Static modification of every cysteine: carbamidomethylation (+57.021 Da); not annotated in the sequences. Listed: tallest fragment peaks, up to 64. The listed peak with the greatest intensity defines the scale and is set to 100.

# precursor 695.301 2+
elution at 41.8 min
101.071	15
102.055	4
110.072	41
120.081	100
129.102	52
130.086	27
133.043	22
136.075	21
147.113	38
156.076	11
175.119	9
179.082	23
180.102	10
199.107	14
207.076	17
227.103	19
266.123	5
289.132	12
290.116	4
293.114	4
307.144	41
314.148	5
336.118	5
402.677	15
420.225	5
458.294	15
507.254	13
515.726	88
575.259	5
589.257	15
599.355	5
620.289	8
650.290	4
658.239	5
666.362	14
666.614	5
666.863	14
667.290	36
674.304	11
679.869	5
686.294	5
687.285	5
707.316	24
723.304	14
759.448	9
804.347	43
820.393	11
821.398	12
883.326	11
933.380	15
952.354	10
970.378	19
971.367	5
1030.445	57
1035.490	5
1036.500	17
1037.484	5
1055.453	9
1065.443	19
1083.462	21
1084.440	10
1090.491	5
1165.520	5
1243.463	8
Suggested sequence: (-17.03)-QTFPEHCSLCK 99%
PTMs: cyclisation to pyroglutamate on the N-terminus
Share of listed intensity explained: 72%
Bonds covered: 9 of 10
Source protein: General transcription factor 3C polypeptide 4 (GTF3C4, Q9UKN8)
Residues: 741-751
Organism: Homo sapiens
Stretches of unproven order: Q1-T2
Fragment annotation:
- immonium Q, 101.071
- immonium E, 102.055
- immonium H, 110.072
- immonium F, 120.081
- y1-18, 129.102
- y1-17, 130.086
- immonium C(cam), 133.043
- y1, 147.113
- internal PE-28, 199.107
- internal PE, 227.103
- y2-18, 289.132
- y2-17, 290.116
- y2, 307.144
- y6^2, 402.677
- y3, 420.225
- y4, 507.254
- y8^2, 515.726
- y9^2, 589.257
- y5, 667.290
- precursor-18^2, 686.294
- b6, 723.304
- y6, 804.347
- b7, 883.326
- y7, 933.380
- b8-18, 952.354
- b8, 970.378
- y8, 1030.445
- a9, 1055.453
- b9-18, 1065.443
- b9, 1083.462
- b10, 1243.463

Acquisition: The sample was sourced from Homo sapiens. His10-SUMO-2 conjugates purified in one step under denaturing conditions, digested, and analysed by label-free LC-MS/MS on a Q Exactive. The sample: strain: U2OS; treatment: untreated; time: 0 h; extract: His10-SUMO-2 conjugate purification (denaturing). Digestion protease: trypsin. The peptide ions were fragmented by HCD.